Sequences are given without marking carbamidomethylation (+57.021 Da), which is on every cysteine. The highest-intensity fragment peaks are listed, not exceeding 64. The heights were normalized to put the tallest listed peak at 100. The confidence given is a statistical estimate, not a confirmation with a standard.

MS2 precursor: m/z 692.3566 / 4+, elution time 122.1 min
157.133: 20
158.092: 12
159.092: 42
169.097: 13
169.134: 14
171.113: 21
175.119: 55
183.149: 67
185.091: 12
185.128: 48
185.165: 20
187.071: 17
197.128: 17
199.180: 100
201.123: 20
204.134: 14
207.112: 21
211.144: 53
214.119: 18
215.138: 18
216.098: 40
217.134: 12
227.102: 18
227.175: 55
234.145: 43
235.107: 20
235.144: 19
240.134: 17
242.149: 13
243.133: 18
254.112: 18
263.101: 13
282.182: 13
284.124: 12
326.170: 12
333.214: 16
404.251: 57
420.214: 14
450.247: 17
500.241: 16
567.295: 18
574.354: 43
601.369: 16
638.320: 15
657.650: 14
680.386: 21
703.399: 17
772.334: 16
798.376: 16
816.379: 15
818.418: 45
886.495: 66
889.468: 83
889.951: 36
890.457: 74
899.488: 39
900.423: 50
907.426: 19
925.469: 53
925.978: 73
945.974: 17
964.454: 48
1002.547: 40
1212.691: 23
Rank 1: WKGDIESFAGTSAGFPIIADEGLAVSK - 0.90
Modifications: none
Elemental formula: C126H192N30O40
Mass error: +2.2 ppm
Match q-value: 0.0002
Organism: Ruegeria pomeroyi
Measured neutral mass: 2765.397 Da
Order not shown by the fragments: W1-K2, G3-S7, F8-G14, P16-I17, G22-L23, S26-K27
Marked peaks:
157.133: 20 [?]
158.092: 12 [b2²⁺]
159.092: 42 [Imm-W]
169.097: 13 [?]
169.134: 14 [?]
171.113: 21 [?]
175.119: 55 [?]
183.149: 67 [?]
185.091: 12 [?]
185.128: 48 [?]
185.165: 20 [?]
187.071: 17 [?]
197.128: 17 [?]
199.180: 100 [?]
201.123: 20 [?]
204.134: 14 [?]
207.112: 21 [?]
211.144: 53 [?]
214.119: 18 [?]
215.138: 18 [?]
216.098: 40 [int. SAG]
217.134: 12 [?]
227.102: 18 [?]
227.175: 55 [?]
234.145: 43 [y2]
235.107: 20 [?]
235.144: 19 [?]
240.134: 17 [?]
242.149: 13 [int. GLA]
243.133: 18 [?]
254.112: 18 [?]
263.101: 13 [?]
282.182: 13 [?]
284.124: 12 [?]
326.170: 12 [?]
333.214: 16 [y3]
404.251: 57 [y4]
420.214: 14 [?]
450.247: 17 [?]
500.241: 16 [?]
567.295: 18 [?]
574.354: 43 [y6]
601.369: 16 [?]
638.320: 15 [?]
657.650: 14 [?]
680.386: 21 [y13²⁺]
703.399: 17 [y7]
772.334: 16 [?]
798.376: 16 [b7-H2O]
816.379: 15 [b7]
818.418: 45 [y8]
886.495: 66 [?]
889.468: 83 [y9]
889.951: 36 [?]
890.457: 74 [?]
899.488: 39 [?]
900.423: 50 [?]
907.426: 19 [?]
925.469: 53 [?]
925.978: 73 [?]
945.974: 17 [?]
964.454: 48 [?]
1002.547: 40 [y10]
1212.691: 23 [y12]

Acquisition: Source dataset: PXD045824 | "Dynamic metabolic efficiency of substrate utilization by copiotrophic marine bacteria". The study's record names Alteromonas macleodii and Ruegeria pomeroyi DSS-3. Sample details: strain: DSS-3; material: cells; medium: acetate. Protein digestion was performed with trypsin. The measurements were made on Orbitrap Fusion.